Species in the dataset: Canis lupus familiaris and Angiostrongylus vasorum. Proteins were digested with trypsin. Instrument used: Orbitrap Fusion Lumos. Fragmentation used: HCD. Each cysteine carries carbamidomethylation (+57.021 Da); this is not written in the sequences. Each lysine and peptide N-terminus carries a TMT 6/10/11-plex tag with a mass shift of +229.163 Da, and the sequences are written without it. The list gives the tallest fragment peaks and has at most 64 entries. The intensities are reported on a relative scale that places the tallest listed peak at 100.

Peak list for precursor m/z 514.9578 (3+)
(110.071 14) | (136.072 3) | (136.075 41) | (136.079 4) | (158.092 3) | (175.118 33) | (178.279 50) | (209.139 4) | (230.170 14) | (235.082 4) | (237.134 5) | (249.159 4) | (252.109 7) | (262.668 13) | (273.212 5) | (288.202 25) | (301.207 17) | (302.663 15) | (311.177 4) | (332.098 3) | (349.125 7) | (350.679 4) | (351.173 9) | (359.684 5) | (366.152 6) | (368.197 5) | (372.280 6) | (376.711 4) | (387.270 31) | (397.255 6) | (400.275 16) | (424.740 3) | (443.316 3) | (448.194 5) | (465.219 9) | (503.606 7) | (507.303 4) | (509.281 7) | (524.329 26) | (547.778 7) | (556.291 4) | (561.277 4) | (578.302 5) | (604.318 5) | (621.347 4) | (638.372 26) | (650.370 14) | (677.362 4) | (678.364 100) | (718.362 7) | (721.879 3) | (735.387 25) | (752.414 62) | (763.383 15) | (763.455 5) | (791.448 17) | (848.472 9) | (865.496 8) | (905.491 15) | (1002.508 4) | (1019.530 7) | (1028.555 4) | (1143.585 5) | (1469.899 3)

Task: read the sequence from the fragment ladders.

The precursor sits at m/z 514.9578 with charge 3+, so the neutral mass is 1541.852 Da.

y ladder from the C-terminus, baseline water + proton = 19.018:
y1 175.118: +156.100 = R
y2 288.202: +113.084 = L/I
y3 387.270: +99.068 = V
y4 524.329: +137.059 = H
y5 638.372: +114.043 = N
y6 752.414: +114.042 = N
y7 865.496: +113.082 = L/I
y8 1028.555: +163.059 = Y
y9 1143.585: +115.030 = D
Difference between MH+ and the last y ion: 399.27 = a gap that fits A + V, or G + L/I, after taking off the terminal +229.16 (order open)

b series, read from the N-terminus, starting from a proton (1.007):
b1 301.207: +300.200 = A with the terminal +229.16
b2 400.275: +99.068 = V
b4 678.364: +278.089 = a gap that fits D + Y, or F + M, or M + M(+15.99) (order open)
b5 791.448: +113.084 = L/I
b6 905.491: +114.043 = N
b7 1019.530: +114.039 = N

The matched sequence, AVDYINNHVLR, has a theoretical mass of 1541.852 Da. The steps do not tell L from I, so the letters chosen there are not shown by the ladders.

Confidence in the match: very strong
Interpreted peaks: 175.118 y1; 288.202 y2; 387.270 y3; 524.329 y4; 262.668 y4++; 638.372 y5; 752.414 y6; 376.711 y6++; 865.496 y7; 1028.555 y8; 1143.585 y9; 301.207 b1; 400.275 b2; 678.364 b4; 791.448 b5; 905.491 b6; 1019.530 b7; 158.092 y1-NH3; 507.303 y4-NH3; 621.347 y5-NH3; 311.177 y5-NH3++; 735.387 y6-NH3; 368.197 y6-NH3++; 848.472 y7-NH3; 424.740 y7-NH3++; 1002.508 b7-NH3; 273.212 a1; 372.280 a2; 650.370 a4; 763.455 a5; 509.281 p-NH3+++; 209.139 internal HV-CO; 237.134 internal HV; 252.109 internal NH; 366.152 internal NNH; 465.219 internal NNHV; 110.071 immonium H; 136.075 immonium Y; 230.170 cleaved tag